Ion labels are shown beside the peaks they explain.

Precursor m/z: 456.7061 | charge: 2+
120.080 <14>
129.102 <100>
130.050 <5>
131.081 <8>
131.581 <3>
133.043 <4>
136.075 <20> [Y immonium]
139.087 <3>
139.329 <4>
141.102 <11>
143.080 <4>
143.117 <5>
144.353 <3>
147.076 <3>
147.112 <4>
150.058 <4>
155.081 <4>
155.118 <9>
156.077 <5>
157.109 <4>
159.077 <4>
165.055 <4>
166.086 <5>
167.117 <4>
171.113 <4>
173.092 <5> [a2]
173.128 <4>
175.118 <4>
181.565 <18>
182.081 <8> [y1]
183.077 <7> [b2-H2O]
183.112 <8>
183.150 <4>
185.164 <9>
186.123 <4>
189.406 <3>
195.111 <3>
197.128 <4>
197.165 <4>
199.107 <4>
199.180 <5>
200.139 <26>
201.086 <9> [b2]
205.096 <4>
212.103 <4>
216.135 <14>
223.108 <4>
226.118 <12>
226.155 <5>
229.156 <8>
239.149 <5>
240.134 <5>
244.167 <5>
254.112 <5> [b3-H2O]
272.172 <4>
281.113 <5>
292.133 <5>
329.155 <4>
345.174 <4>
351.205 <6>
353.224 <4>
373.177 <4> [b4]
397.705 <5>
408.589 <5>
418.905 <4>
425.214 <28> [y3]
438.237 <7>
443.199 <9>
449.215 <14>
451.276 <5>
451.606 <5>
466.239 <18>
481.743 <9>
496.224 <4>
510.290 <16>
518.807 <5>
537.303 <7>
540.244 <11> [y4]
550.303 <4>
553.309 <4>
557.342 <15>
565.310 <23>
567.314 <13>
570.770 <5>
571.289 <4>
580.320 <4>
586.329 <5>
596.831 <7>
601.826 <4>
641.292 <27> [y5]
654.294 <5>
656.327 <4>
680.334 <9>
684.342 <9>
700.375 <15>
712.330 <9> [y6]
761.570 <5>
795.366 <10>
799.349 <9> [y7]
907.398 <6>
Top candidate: (ac)-ASATDSRY
Probability correct: 0.99
Calculated monoisotopic mass: 911.3985 Da | Precursor error: -0.9 ppm | Intensity explained: 17% | Bond coverage: 6 of 7 | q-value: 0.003 | Protein: Ras-related protein Rab-3A (RAB3A, P20336) | Location: 2-9

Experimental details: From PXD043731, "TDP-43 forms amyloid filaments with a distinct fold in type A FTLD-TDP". Taxonomy: Homo sapiens. The protein sample was treated with chymotrypsin for digestion. The peptide ions were fragmented by HCD; the mass spectrometer was Orbitrap Eclipse.